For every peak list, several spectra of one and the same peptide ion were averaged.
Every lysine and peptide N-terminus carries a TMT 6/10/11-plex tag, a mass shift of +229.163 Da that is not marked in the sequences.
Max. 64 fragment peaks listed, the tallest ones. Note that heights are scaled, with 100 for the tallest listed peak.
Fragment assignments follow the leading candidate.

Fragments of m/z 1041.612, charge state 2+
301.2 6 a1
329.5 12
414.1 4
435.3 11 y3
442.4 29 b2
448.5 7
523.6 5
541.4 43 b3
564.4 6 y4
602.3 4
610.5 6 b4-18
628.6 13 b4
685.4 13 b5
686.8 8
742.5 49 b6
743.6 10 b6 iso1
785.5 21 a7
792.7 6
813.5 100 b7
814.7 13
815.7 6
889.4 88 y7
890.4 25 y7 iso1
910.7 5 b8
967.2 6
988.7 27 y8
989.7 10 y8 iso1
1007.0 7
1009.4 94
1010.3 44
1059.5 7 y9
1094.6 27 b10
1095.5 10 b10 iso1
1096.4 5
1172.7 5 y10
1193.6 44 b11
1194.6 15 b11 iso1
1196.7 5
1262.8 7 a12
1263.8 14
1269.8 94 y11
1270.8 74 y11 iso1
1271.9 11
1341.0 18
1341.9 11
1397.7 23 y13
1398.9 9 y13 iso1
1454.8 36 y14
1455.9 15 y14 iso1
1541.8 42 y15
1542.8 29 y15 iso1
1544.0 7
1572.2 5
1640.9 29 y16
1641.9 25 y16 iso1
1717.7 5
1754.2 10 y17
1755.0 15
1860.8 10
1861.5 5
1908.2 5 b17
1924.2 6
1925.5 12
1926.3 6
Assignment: VIVSGGAPLAVPVEEFLR
Confidence in the match: 99%
Could also be: none found
Elemental formula: C94[13C]4H161N22[15N]O26; Residues the ladder does not order: P12-E14, F16-L17

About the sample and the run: The sample comes from Zea mays. For these spectra the fragmentation method was CID. Low-resolution MS/MS; allow 0.5 m/z on fragment masses.